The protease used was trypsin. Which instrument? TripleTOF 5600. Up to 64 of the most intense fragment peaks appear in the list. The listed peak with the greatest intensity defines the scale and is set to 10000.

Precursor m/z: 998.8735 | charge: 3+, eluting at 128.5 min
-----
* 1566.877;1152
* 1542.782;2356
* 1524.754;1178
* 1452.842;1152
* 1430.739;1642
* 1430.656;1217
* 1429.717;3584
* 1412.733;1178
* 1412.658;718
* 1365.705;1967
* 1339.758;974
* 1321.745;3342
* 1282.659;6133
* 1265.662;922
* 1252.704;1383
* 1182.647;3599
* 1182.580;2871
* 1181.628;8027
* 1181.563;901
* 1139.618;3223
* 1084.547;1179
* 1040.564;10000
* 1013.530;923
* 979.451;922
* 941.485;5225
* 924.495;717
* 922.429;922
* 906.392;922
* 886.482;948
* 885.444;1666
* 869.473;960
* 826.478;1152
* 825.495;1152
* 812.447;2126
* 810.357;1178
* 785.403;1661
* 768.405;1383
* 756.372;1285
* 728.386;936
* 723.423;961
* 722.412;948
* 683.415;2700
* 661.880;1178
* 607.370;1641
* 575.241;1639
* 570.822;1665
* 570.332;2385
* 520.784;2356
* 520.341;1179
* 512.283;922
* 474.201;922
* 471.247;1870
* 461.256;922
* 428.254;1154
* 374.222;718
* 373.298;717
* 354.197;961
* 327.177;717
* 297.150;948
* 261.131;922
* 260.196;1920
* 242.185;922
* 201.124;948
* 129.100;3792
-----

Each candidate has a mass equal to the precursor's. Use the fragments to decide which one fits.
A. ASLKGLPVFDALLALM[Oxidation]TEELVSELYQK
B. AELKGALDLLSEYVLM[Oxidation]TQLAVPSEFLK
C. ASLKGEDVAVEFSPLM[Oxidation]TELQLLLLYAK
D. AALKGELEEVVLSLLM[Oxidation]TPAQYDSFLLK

AALKGELEEVVLSLLM[Oxidation]TPAQYDSFLLK, labeled D. Looking at matched b and y ions, we get 0 for A, 3 for B, 2 for C and 21 for D.

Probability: 99%
Annotation: y1-H2O at 129.100, int(LS) at 201.124, y2-H2O at 242.185, y2 at 260.196, b9^2 at 471.247, y4 at 520.341, b10^2 at 520.784, b6 at 570.332, int(PAQYD) at 575.241, y5 at 607.370, b7 at 683.415, y6 at 722.412, b8 at 812.447, b9 at 941.485, y8 at 1013.530, b10 at 1040.564, y9 at 1084.547, b11 at 1139.618, y10 at 1181.628, b12 at 1252.704, y11-NH3 at 1265.662, y11 at 1282.659, b13-H2O at 1321.745, b13 at 1339.758, y12-CH4SO at 1365.705, y12-NH3 at 1412.658, y12 at 1429.717, b14 at 1452.842, y13-H2O at 1524.754, y13 at 1542.782